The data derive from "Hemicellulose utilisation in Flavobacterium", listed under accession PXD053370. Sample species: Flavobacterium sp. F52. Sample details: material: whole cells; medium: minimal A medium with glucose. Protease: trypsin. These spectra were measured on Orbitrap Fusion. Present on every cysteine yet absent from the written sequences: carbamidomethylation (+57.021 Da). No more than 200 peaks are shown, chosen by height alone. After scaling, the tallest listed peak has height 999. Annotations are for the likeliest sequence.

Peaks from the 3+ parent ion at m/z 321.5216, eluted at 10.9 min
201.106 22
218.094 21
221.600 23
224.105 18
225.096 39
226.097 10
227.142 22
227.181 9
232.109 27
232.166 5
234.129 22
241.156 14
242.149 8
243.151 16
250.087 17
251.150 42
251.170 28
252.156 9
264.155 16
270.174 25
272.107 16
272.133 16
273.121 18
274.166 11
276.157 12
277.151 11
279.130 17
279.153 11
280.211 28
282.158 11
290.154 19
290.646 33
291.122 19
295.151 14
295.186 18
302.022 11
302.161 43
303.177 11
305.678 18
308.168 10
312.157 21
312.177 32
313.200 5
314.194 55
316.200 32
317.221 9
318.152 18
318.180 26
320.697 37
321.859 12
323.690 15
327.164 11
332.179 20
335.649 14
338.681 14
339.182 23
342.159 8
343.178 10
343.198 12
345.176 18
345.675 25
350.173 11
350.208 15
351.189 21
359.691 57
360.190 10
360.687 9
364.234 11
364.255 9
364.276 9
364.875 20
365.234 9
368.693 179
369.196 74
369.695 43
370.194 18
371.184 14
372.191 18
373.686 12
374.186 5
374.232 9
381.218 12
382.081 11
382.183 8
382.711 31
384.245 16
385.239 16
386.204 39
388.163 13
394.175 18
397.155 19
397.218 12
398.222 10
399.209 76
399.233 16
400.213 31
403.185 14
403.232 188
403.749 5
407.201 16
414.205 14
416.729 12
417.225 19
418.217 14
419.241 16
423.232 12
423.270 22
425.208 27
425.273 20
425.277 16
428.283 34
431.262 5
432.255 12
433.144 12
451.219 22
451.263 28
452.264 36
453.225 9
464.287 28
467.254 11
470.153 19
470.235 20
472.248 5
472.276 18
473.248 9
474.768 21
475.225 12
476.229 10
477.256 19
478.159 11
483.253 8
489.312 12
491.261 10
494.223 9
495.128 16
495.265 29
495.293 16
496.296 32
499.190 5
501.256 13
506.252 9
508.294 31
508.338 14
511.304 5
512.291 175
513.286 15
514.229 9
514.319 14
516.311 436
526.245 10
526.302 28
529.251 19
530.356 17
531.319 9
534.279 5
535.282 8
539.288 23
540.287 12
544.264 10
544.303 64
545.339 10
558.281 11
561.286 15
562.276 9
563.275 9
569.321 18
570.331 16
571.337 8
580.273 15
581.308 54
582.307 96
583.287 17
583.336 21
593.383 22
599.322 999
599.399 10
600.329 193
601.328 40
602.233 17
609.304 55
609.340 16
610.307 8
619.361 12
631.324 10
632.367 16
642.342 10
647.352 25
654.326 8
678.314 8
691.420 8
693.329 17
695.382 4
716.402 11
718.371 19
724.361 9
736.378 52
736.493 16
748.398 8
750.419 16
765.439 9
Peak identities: 312.177 -> y2, 399.209 -> y3, 512.291 -> y4, 599.322 -> y5, 736.378 -> y6, 368.693 -> y6++, 364.234 -> b3, 451.263 -> b4, 295.151 -> y2-NH3, 382.183 -> y3-NH3, 495.265 -> y4-NH3, 581.308 -> y5-H2O, 718.371 -> y6-H2O, 359.691 -> y6-H2O++, 416.729 -> y7-NH3++, 423.270 -> a4, 225.096 -> HS internal, 251.150 -> IH internal, 226.097 -> HS internal iso1, 252.156 -> IH internal iso1, 360.190 -> y6-H2O++ iso1, 369.196 -> y6++ iso1, 369.695 -> y6++ iso2, 370.194 -> y6++ iso3, 400.213 -> y3 iso1, 600.329 -> y5 iso1, 601.328 -> y5 iso2
Rank 1: IIHSLSHR - 99%
Modified residues: none; Formula: C42H71N15O11; Mass error: -2.9 ppm; Intensity explained: 40%; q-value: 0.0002; Measured neutral mass: 961.543 Da; Order taken from the database: H7-R8